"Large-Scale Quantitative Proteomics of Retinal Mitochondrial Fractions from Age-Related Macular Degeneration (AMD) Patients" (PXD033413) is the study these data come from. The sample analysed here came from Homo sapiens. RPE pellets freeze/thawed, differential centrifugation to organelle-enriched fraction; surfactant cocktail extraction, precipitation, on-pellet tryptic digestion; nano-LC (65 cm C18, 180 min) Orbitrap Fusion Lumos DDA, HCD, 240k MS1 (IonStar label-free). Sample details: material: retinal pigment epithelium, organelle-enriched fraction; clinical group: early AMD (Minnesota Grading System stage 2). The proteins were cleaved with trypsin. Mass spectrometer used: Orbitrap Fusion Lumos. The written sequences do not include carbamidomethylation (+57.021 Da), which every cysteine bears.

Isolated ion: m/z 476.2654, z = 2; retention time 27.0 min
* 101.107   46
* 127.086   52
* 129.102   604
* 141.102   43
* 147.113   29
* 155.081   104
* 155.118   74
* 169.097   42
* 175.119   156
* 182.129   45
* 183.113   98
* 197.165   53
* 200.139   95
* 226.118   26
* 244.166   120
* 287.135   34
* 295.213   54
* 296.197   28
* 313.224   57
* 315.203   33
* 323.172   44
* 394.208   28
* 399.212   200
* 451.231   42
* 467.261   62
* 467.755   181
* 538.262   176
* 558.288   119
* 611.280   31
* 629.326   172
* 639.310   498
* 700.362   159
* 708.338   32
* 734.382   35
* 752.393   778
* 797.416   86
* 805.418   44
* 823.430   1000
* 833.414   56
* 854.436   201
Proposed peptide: KALTSFER, very high
Mods: none; Monoisotopic mass: 950.5185 Da; Error: -2.4 ppm; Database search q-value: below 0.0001; Protein match: Trifunctional enzyme subunit alpha, mitochondrial (HADHA, P40939); Protein positions: 415-422; Precursor neutral mass: 950.516 Da; Residues whose order the peaks leave open: F6-E7
Fragment annotation:
mz,ion
101.107,a(1)+
175.119,y(1)+
182.129,b(2)-H2O+
183.113,b(2)-NH3+
200.139,b(2)+
287.135,y(2)-NH3+
295.213,b(3)-H2O+
296.197,b(3)-NH3+
313.224,b(3)+
451.231,y(3)+
467.261,prec-H2O++
467.755,prec-NH3++
538.262,y(4)+
639.310,y(5)+
734.382,y(6)-H2O+
752.393,y(6)+
805.418,y(7)-H2O+
823.430,y(7)+